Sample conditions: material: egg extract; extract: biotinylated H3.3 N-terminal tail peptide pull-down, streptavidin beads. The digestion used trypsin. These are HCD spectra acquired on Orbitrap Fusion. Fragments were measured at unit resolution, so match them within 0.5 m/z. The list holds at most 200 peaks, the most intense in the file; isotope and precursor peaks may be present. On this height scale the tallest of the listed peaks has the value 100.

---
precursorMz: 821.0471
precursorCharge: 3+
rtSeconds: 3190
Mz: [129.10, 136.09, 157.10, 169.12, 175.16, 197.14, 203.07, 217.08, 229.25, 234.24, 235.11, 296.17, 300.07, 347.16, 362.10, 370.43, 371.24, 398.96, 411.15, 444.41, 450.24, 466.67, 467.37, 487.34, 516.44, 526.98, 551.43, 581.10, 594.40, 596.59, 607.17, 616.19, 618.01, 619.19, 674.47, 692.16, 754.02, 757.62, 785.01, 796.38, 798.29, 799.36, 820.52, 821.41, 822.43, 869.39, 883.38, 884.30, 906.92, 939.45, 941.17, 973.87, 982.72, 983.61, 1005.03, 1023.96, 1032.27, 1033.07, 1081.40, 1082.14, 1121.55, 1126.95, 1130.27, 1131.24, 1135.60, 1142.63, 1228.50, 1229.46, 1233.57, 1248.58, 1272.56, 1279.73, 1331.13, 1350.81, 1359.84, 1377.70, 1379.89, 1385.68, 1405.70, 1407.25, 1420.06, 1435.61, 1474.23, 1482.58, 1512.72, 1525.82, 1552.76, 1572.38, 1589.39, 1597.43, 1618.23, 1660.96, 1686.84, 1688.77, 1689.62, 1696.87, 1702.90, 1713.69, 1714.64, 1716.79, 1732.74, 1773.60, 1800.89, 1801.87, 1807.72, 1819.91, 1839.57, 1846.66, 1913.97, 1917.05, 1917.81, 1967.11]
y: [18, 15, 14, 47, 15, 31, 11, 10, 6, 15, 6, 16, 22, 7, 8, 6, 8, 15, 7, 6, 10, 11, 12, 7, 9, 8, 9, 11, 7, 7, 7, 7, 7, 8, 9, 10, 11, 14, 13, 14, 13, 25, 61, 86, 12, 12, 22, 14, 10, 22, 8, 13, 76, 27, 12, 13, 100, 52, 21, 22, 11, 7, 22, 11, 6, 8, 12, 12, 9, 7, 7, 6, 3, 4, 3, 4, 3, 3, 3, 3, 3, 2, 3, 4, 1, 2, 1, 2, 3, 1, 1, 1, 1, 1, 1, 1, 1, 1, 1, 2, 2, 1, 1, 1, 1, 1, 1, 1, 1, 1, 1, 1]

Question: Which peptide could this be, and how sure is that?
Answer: SDPVVSYRETVSEESSQMCLSK
Probability correct: 0.99

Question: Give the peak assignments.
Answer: y1-H2O+ (129.10), immonium Y (136.09), a2+ (175.16), b2+ (203.07), y2-NH3+ (217.08), y2+ (234.24), b3+ (300.07), y3+ (347.16), a4+ (371.24), y7++ or b4+ (398.96), y4+ (450.24), y5+ (581.10), y6-NH3+ (692.16), y20+++ (754.02), y7+ (796.38), y8+ (883.38), y8+ isotope (884.30), b17++ (941.17), y17-NH3++ or y17-H2O++ (973.87), y17++ (982.72), y18++ (1032.27), y19++ (1081.40), y20++ (1130.27), y11+ (1228.50), b11+ (1233.57), y15+ (1713.69), y15+ isotope (1714.64)

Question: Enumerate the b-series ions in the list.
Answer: b2, b3, b11 and b17.

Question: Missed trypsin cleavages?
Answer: The count is 1, after R8.

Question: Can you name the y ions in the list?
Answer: y2, y3, y4, y5, y7, y8, y11, y15, y17, y18, y19 and y20.